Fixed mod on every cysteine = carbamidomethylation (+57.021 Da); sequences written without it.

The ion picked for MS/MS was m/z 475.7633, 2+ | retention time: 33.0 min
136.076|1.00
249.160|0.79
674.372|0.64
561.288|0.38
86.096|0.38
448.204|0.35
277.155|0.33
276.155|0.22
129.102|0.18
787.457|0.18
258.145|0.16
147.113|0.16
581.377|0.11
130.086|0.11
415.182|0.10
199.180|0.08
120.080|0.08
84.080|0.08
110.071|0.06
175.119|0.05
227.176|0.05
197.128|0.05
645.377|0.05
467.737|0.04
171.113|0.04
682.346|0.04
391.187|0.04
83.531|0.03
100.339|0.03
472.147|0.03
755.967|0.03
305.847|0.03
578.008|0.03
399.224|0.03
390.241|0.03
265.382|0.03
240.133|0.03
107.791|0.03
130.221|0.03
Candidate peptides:
1. YLILGDEK, 0.99
Modified residues: none | Molecular formula: C44H71N9O14 | Monoisotopic mass: 949.5120 Da | Precursor error: -0.0 ppm | Matched intensity: 87% | Bond coverage: 7 of 7 | Residues the ladder does not order: none
Annotation: 84.080 [imm K-NH3]; 86.096 [imm L/I]; 129.102 [y1-H2O]; 130.086 [y1-NH3]; 136.076 [imm Y]; 147.113 [y1]; 171.113 [LG internal]; 199.180 [LI-CO internal]; 227.176 [LI internal]; 249.160 [a2]; 258.145 [y2-H2O]; 276.155 [y2]; 277.155 [b2]; 390.241 [b3]; 391.187 [y3]; 399.224 [ILGD internal]; 415.182 [LGDE internal]; 448.204 [y4]; 561.288 [y5]; 674.372 [y6]; 787.457 [y7]

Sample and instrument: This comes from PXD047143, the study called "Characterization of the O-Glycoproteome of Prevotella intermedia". Sample organism: Prevotella intermedia ATCC 25611 = DSM 20706. Sample details: strain: ATCC 25611. The proteins had been digested by trypsin. Acquisition instrument: Orbitrap Fusion Lumos.